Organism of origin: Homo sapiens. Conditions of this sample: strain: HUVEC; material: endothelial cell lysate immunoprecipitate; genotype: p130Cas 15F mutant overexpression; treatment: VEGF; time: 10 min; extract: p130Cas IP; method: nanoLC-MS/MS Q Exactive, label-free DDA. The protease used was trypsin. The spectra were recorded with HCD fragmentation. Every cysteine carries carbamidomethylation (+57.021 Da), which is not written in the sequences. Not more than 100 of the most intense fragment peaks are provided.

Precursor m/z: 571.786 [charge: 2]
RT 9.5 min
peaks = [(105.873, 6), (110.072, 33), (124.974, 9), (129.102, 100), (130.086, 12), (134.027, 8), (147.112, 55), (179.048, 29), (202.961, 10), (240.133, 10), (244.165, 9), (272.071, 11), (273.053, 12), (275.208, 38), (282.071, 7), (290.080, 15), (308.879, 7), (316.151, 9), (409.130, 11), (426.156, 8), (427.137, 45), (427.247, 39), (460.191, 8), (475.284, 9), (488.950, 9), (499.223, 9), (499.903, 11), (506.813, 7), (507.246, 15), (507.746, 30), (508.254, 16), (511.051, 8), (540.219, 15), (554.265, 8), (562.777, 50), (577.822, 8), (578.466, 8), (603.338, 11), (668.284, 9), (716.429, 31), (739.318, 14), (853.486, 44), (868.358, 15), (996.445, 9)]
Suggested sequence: CQ[+0.9840]HLQAEKK, 0.99
Formula: C47H79N15O16S
Share of listed intensity explained: 70%
Cleavages seen: 7 of 8
Protein match: Myosin-9 (MYH9, P35579)
Residues: 931-939
Taxon: Homo sapiens
Measured neutral mass: 1141.557 Da
Order not fixed by the main ion series: C1-Q2
Peak assignments: 110.072: immonium H | 129.102: y(1)-H2O | 130.086: y(1)-NH3 | 147.112: y(1) | 272.071: b(2)-H2O | 273.053: b(2)-NH3 | 275.208: y(2) | 290.080: b(2) | 409.130: b(3)-H2O | 427.137: b(3) | 427.247: y(7)++ | 475.284: y(4) | 540.219: b(4) | 562.777: prec-H2O++ | 603.338: y(5) | 668.284: b(5) | 716.429: y(6) | 739.318: b(6) | 853.486: y(7) | 868.358: b(7) | 996.445: b(8)